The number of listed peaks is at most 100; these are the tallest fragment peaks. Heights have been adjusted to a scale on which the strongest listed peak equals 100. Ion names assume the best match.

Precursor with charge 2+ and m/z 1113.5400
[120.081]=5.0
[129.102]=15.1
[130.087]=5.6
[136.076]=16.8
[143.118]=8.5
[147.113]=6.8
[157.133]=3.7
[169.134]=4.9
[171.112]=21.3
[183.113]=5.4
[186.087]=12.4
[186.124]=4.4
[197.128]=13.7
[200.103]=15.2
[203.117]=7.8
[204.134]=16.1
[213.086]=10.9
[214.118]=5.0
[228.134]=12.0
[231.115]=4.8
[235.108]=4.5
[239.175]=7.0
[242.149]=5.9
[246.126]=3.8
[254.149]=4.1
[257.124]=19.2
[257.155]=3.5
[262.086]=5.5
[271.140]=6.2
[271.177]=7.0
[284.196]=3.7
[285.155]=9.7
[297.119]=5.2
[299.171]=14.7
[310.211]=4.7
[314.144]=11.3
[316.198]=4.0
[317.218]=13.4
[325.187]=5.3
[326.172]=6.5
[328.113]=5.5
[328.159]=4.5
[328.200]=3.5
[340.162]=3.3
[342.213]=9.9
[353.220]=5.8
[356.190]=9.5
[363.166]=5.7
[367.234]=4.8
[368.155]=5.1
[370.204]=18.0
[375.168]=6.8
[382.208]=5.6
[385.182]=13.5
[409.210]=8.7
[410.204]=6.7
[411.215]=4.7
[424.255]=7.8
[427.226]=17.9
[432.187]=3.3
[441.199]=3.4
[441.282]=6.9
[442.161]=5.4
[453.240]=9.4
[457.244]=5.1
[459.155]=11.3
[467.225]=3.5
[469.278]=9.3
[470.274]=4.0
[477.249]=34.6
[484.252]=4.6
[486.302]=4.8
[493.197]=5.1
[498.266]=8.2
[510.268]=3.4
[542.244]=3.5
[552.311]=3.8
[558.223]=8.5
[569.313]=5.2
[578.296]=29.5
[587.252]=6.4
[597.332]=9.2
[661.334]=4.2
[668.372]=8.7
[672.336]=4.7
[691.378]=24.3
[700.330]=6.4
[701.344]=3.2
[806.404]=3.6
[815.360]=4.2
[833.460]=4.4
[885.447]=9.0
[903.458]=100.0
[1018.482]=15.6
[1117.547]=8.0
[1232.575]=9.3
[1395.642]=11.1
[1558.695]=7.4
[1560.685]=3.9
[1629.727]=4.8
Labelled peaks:
147.11 → y(1)
204.13 → y(2)
317.22 → y(3)
477.25 → y(4)
578.30 → y(5)
691.38 → y(6)
806.40 → y(7)
903.46 → y(8)
1018.48 → y(9)
1117.55 → y(10)
1232.58 → y(11)
1395.64 → y(12)
1558.70 → y(13)
1629.73 → y(14)
171.11 → b(2)
284.20 → b(3)
469.28 → b(6)
597.33 → b(7)
668.37 → b(8)
129.10 → y(1)-H2O
130.09 → y(1)-NH3
186.12 → y(2)-H2O
885.45 → y(8)-H2O
143.12 → a(2)
441.28 → a(6)
186.09 → internal GGA
200.10 → internal AQ
213.09 → internal DP
228.13 → internal LGG
235.11 → internal AY
242.15 → internal ALG
257.12 → internal GAQ
262.09 → internal TC(cam)
271.14 → internal AQA
299.17 → internal ALGG
314.14 → internal GGAQ
326.17 → internal PDL
328.11 → internal DPD
328.16 → internal GAQA
363.17 → internal QAY
375.17 → internal LTC(cam)
432.19 → internal TC(cam)LG
441.20 → internal DPDL
442.16 → internal YYD
587.25 → internal PDLTC(cam)
700.33 → internal PDLTC(cam)L
136.08 → imm(Y)
Best hit: VALGGAQAYYDVDPDLTC(cam)LGK
Assignment confidence: high
Mods: carbamidomethylation on C18
Intensity explained: 63%
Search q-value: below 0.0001
Protein: Glutamate-1-semialdehyde 2,1-aminomutase (hemL, B4EUE1)
Taxon: Proteus mirabilis
Precursor neutral mass: 2225.065 Da
Stretches of unproven order: V1-A2, G4-A6

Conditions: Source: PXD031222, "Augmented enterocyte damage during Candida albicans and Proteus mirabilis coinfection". Species listed for the study: Candida albicans and Proteus mirabilis HI4320. Experimental condition: strain: HI4320; medium: KBM cell culture medium; treatment: none (unconditioned medium); time: 5 h. For digestion, trypsin was used. MS/MS acquired on Q Exactive HF.